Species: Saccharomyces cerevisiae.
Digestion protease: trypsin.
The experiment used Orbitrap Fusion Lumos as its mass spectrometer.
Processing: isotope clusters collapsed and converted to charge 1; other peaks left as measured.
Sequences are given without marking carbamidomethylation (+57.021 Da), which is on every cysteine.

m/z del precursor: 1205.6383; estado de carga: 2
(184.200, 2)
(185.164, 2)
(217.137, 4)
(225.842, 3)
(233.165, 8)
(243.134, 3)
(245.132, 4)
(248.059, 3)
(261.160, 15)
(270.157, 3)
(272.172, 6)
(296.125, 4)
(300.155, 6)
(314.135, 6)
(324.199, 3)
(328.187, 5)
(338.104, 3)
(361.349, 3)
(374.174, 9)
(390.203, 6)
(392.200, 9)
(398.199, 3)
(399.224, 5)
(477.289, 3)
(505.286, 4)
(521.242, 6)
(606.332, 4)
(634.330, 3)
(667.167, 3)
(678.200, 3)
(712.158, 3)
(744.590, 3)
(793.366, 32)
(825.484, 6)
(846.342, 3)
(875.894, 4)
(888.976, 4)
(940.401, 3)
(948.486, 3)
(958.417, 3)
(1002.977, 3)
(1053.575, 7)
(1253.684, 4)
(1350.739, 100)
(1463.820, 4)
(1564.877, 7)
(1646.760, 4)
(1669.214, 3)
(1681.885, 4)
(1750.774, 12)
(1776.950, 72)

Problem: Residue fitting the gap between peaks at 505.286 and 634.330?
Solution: The difference is 129.044, which corresponds to glutamate (E), residue mass 129.043.

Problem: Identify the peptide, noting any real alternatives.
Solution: FIMLEPDTIPSINNPEITIPR
Match probability: 99%

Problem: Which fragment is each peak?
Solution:
m/z 217.137: int IM-CO
m/z 233.165: a2
m/z 243.134: int LE
m/z 245.132: int IM
m/z 261.160: b2
m/z 272.172: y2
m/z 296.125: int PDT-H2O
m/z 314.135: int PDT
m/z 374.174: int MLE
m/z 392.200: b3
m/z 399.224: int TIPS
m/z 477.289: a4
m/z 505.286: b4
m/z 606.332: a5
m/z 634.330: b5
m/z 825.484: y7
m/z 888.976: y16^2
m/z 1053.575: y9
m/z 1253.684: y11
m/z 1350.739: y12
m/z 1463.820: y13
m/z 1564.877: y14
m/z 1776.950: y16

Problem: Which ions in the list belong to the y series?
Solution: y2, y7, y9, y11, y12, y13, y14 and y16.